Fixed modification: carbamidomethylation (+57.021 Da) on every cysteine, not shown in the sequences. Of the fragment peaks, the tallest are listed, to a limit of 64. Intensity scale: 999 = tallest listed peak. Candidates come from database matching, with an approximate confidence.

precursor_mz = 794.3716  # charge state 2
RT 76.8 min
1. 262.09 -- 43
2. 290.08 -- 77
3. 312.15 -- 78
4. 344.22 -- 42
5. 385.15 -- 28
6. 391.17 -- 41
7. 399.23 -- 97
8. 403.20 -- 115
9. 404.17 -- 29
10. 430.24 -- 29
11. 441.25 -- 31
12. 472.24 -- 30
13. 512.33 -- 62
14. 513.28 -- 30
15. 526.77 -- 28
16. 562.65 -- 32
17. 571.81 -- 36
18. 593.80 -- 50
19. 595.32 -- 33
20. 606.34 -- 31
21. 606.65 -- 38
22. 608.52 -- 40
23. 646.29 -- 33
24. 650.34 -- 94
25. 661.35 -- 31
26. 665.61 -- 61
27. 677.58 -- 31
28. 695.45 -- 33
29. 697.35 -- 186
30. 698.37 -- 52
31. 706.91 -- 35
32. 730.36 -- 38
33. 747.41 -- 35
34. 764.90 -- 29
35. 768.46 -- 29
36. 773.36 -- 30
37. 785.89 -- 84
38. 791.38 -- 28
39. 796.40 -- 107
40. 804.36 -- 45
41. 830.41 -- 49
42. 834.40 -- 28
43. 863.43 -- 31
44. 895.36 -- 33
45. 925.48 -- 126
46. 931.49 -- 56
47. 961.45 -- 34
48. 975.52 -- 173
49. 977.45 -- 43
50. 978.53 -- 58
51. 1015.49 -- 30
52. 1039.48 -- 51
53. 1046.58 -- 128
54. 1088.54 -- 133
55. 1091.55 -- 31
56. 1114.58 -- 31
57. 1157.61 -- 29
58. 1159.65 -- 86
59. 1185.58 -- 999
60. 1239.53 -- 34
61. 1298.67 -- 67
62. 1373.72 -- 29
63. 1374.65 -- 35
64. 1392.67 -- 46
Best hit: ECIPYEVGQAFFK (prob. 99%)
Elemental formula: C74H106N16O21S | Mass error: -9.6 ppm | Share of listed intensity explained: 39% | Bonds covered: 6 of 12 | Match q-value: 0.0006
Annotation:
262.09  a2
290.08  b2
385.15  b3-H2O
441.25  y3
697.35  y6
925.48  y8
1088.54  y9
1185.58  y10
1298.67  y11

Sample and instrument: The peptides result from digestion with trypsin. Instrument = timsTOF Pro.